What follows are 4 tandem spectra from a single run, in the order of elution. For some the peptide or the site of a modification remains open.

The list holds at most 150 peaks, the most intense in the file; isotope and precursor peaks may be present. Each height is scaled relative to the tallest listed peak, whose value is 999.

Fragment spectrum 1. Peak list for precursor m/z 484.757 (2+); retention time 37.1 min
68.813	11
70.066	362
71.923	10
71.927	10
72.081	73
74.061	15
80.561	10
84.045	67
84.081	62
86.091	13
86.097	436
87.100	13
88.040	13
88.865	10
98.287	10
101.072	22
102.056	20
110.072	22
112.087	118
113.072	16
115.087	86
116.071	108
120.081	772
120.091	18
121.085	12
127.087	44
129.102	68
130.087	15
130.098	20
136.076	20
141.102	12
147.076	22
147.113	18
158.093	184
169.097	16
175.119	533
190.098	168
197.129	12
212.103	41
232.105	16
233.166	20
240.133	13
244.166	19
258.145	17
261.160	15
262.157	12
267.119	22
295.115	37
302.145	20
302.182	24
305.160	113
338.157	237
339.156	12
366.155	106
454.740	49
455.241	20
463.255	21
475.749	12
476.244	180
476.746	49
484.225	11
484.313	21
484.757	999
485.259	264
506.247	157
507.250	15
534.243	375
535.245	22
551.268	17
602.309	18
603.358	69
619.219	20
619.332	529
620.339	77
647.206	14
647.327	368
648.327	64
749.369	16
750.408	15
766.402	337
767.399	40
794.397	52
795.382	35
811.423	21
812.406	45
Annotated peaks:
| m/z | ion |
|---|---|
| 175.119 | y1+ +R |
| 603.358 | y5+ |
| 302.182 | y5++ |
| 295.115 | b3+ +(+43.01)-HGG |
| 366.155 | b4+ +A |
| 232.105 | b5++ +P |
| 647.327 | b7+ +LA |
| 794.397 | b8+ +F |
| 158.093 | y1-NH3+ |
| 305.160 | y2-NH3+ |
| 267.119 | a3+ |
| 338.157 | a4+ |
| 619.332 | a7+ |
| 766.402 | a8+ |
| 475.749 | parent-H2O++ |
| 476.244 | parent-NH3++ |
| 484.757 | parent++ |
| 141.102 | int AP-CO |
| 169.097 | int AP |
| 70.066 | Imm-P |
| 86.097 | Imm-L/I |
| 110.072 | Imm-H |
| 112.087 | Imm-R-NH3 |
| 120.081 | Imm-F |
| 87.100 | Imm-L/I 13C |
| 121.085 | Imm-F 13C |
| 476.746 | parent-NH3++ 13C |
| 485.259 | parent++ 13C |
| 620.339 | a7+ 13C |
| 648.327 | b7+ 13C |
| 767.399 | a8+ 13C |
Leading candidate: (+43.01)-HGGAPLAFR [0.75]

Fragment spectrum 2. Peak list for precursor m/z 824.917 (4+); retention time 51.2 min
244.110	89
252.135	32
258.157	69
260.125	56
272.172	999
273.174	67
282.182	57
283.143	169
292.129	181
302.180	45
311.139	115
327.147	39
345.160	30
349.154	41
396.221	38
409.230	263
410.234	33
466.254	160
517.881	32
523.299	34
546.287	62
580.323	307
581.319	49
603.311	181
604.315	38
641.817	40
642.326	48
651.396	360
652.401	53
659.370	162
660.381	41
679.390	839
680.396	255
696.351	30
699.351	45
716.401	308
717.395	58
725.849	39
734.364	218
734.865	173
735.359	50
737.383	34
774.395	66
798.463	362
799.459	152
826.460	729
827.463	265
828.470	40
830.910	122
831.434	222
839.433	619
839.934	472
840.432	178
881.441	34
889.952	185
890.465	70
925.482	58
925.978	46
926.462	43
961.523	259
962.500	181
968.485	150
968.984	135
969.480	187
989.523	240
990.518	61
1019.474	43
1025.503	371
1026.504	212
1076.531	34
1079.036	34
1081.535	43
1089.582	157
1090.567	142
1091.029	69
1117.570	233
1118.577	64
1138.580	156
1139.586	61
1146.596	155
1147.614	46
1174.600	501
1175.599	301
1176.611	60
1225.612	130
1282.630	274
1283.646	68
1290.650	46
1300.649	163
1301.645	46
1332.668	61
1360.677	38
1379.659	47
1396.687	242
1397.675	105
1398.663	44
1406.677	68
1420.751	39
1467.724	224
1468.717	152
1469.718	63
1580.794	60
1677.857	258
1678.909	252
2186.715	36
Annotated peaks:
| m/z | ion |
|---|---|
| 272.172 | y2+ +PR |
| 409.230 | y3+ +H |
| 546.287 | y4+ +H |
| 659.370 | y5+ +I |
| 774.395 | y6+ +D |
| 968.485 | y7+ +H(+57.02) |
| 1025.503 | y8+ +G |
| 1138.580 | y9+ +L |
| 1225.612 | y10+ +S |
| 1282.630 | y11+ +G |
| 641.817 | y11++ |
| 1396.687 | y12+ +N |
| 1467.724 | y13+ +A |
| 734.364 | y13++ |
| 1580.794 | y14+ +I |
| 1677.857 | y15+ +P |
| 839.433 | y15++ |
| 889.952 | y16++ +T |
| 925.482 | y17++ +A |
| 258.157 | b2+ +RT |
| 523.299 | b5+ +PPA |
| 580.323 | b6+ +G |
| 679.390 | b7+ +V |
| 989.523 | b9+ +FY |
| 1117.570 | b10+ +Q |
| 1174.600 | b11+ +G |
| 1360.677 | b12+ +W |
| 1379.659 | y12-NH3+ |
| 725.849 | y13-NH3++ |
| 830.910 | y15-NH3++ |
| 881.441 | y16-NH3++ |
| 1081.535 | y20-H2O++ |
| 1300.649 | y23-H2O++ |
| 651.396 | a7+ |
| 961.523 | a9+ |
| 1089.582 | a10+ |
| 244.110 | int GW |
| 260.125 | int SAT |
| 282.182 | int PIA |
| 283.143 | int FY-CO |
| 292.129 | int YQ |
| 311.139 | int FY |
| 396.221 | int PIAN |
| 273.174 | y2+ 13C |
| 410.234 | y3+ 13C |
| 652.401 | a7+ 13C |
| 680.396 | b7+ 13C |
| 734.865 | y13++ 13C |
| 839.934 | y15++ 13C |
| 840.432 | y15++ 13C2 |
| 925.978 | y17++ 13C |
| 1026.504 | y8+ 13C |
| 1118.577 | b10+ 13C |
| 1139.586 | y9+ 13C |
| 1175.599 | b11+ 13C |
| 1176.611 | b11+ 13C2 |
| 1468.717 | y13+ 13C |
| 1469.718 | y13+ 13C2 |
Leading candidate: RTPPAGVFYQGWSATPIANGSLGH(+57.02)DIHHPR [0.30]; else RTPPAGVFYQGWSATPIANGSLGHDIH(+57.02)HPR [0.20]; else RTPPAGVFYQGWSATPIANGSLGHDIHH(+57.02)PR [0.20]
Localization is not certain.

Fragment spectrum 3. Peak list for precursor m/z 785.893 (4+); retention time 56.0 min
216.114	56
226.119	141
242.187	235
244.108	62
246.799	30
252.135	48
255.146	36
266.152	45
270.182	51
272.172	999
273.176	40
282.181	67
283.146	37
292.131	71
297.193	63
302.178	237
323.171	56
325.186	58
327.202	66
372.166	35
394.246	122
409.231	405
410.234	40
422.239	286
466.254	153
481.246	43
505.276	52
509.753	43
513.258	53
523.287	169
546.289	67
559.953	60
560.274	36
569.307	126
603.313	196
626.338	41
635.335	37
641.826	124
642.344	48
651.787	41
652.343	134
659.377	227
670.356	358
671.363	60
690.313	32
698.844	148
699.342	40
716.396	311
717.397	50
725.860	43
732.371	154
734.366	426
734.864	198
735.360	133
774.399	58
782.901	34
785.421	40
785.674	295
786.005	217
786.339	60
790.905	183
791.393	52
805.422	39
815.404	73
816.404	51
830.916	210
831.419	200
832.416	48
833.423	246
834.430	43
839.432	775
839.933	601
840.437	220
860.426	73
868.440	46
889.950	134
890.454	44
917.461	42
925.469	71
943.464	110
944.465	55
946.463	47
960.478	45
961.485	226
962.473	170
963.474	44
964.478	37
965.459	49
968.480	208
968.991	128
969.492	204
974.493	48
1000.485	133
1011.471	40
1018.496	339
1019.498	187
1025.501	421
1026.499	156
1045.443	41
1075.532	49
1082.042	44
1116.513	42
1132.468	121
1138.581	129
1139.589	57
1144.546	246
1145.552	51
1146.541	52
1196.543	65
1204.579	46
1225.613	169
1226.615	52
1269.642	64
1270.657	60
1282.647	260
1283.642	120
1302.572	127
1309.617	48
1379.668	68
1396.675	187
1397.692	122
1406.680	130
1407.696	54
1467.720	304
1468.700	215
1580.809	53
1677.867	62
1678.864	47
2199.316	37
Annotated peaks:
| m/z | ion |
|---|---|
| 272.172 | y2+ +PR |
| 409.231 | y3+ +H |
| 546.289 | y4+ +H |
| 659.377 | y5+ +I |
| 774.399 | y6+ +D |
| 968.480 | y7+ +H(+57.02) |
| 1025.501 | y8+ +G |
| 513.258 | y8++ |
| 1138.581 | y9+ +L |
| 1225.613 | y10+ +S |
| 1282.647 | y11+ +G |
| 641.826 | y11++ |
| 1396.675 | y12+ +N |
| 698.844 | y12++ |
| 1467.720 | y13+ +A |
| 734.366 | y13++ |
| 1580.809 | y14+ +I |
| 790.905 | y14++ |
| 1677.867 | y15+ +P |
| 839.432 | y15++ |
| 559.953 | y15+++ |
| 889.950 | y16++ +T |
| 925.469 | y17++ +A |
| 1309.617 | y23++ |
| 523.287 | b6+ |
| 670.356 | b7+ +F |
| 833.423 | b8+ +Y |
| 961.485 | b9+ +Q |
| 1018.496 | b10+ +G |
| 1204.579 | b11+ +W |
| 255.146 | y2-NH3+ |
| 642.344 | y5-NH3+ |
| 1379.668 | y12-NH3+ |
| 725.860 | y13-NH3++ |
| 830.916 | y15-NH3++ |
| 960.478 | y18-NH3++ |
| 1082.042 | y20-NH3++ |
| 505.276 | b6-H2O+ |
| 652.343 | b7-H2O+ |
| 815.404 | b8-H2O+ |
| 943.464 | b9-H2O+ |
| 1000.485 | b10-H2O+ |
| 805.422 | a8+ |
| 216.114 | int GW-CO |
| 226.119 | int PAG |
| 244.108 | int GW |
| 266.152 | int PPA |
| 282.181 | int PIA |
| 292.131 | int YQ |
| 323.171 | int PPAG |
| 325.186 | int PAGV |
| 372.166 | int QGW |
| 422.239 | int PPAGV |
| 569.307 | int PPAGVF |
| 273.176 | y2+ 13C |
| 410.234 | y3+ 13C |
| 671.363 | b7+ 13C |
| 699.342 | y12++ 13C |
| 734.864 | y13++ 13C |
| 735.360 | y13++ 13C2 |
| 816.404 | b8-H2O+ 13C |
| 831.419 | y15-NH3++ 13C |
| 834.430 | b8+ 13C |
| 839.933 | y15++ 13C |
| 840.437 | y15++ 13C2 |
| 890.454 | y16++ 13C |
| 944.465 | b9-H2O+ 13C |
| 969.492 | y7+ 13C |
| 1019.498 | b10+ 13C |
| 1026.499 | y8+ 13C |
| 1139.589 | y9+ 13C |
| 1226.615 | y10+ 13C |
| 1283.642 | y11+ 13C |
| 1678.864 | y15+ 13C |
Leading candidate: TPPAGVFYQGWSATPIANGSLGH(+57.02)DIHHPR [0.65]

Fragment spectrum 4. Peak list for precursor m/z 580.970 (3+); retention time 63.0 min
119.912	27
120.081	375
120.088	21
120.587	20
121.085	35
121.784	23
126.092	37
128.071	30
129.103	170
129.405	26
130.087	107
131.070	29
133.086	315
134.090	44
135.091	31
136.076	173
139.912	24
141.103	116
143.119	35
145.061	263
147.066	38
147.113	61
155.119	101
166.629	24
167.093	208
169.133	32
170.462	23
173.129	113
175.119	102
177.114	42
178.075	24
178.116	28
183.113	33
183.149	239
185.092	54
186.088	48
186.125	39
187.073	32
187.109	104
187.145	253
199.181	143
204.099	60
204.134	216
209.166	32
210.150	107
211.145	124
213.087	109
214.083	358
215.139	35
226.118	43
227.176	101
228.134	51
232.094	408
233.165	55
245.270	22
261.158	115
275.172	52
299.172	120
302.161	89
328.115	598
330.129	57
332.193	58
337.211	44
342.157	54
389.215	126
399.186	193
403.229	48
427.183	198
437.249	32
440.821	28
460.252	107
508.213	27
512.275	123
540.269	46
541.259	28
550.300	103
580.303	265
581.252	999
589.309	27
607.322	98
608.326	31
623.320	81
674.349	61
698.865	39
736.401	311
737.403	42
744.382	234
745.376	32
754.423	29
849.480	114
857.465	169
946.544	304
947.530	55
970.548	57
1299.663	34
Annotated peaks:
| m/z | ion |
|---|---|
| 147.113 | y1+ +K |
| 204.134 | y2+ +G |
| 275.172 | y3+ +A |
| 332.193 | y4+ +G |
| 403.229 | y5+ +A |
| 550.300 | y6+ +F |
| 744.382 | y7+ +H(+57.02) |
| 857.465 | y8+ +L |
| 970.548 | y9+ +L |
| 1299.663 | y12+ +DDV |
| 698.865 | y13++ +P |
| 145.061 | b2+ +SG |
| 232.094 | b3+ +S |
| 129.103 | y1-H2O+ |
| 130.087 | y1-NH3+ |
| 186.125 | y2-H2O+ |
| 187.109 | y2-NH3+ |
| 214.083 | b3-H2O+ |
| 204.099 | a3+ |
| 186.088 | int GAG |
| 328.115 | int PDD |
| 330.129 | int DDV |
| 427.183 | int PDDV |
| 540.269 | int PDDVL |
| 120.081 | Imm-F |
| 121.085 | Imm-F 13C |
Leading candidate: SGSLPDDVLLH(+57.02)FAGAGK [0.35]

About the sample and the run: Enzyme: trypsin. Spectra were recorded on Q Exactive HF using HCD fragmentation.